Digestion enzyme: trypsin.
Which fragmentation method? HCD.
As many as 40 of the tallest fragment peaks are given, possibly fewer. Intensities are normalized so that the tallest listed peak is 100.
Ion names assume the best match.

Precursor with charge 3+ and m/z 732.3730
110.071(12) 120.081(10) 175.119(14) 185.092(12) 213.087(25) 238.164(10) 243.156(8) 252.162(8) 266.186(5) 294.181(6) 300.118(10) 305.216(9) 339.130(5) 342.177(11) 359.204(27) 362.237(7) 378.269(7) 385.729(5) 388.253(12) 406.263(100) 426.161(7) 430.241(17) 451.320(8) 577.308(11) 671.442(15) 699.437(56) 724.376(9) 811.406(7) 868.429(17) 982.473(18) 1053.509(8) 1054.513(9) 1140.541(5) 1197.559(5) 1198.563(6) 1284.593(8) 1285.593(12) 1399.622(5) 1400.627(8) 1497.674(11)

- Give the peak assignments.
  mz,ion
120.081,Imm-F
175.119,y(1)
185.092,PS internal
213.087,PD internal
294.181,PPV internal
300.118,PDS internal
305.216,whole tag
342.177,y(3)-NH3
359.204,y(3)
378.269,a(1)
406.263,b(1)
430.241,y(4)
577.308,y(5)
671.442,a(4)
699.437,b(4)
724.376,y(6)
811.406,y(7)
868.429,y(8)
982.473,y(9)
1053.509,y(10)
1054.513,y(10) 13C
1140.541,y(11)
1197.559,y(12)
1198.563,y(12) 13C
1284.593,y(13)
1285.593,y(13) 13C
1399.622,y(14)
1400.627,y(14) 13C

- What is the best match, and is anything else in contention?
  (tmtpro)-TPPVPDSGSANGSFFAPSR (near certain)

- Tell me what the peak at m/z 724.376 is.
  The peak at m/z 724.376 is assigned to y(6), which represents the last 6 residues (FFAPSR), charge 1+.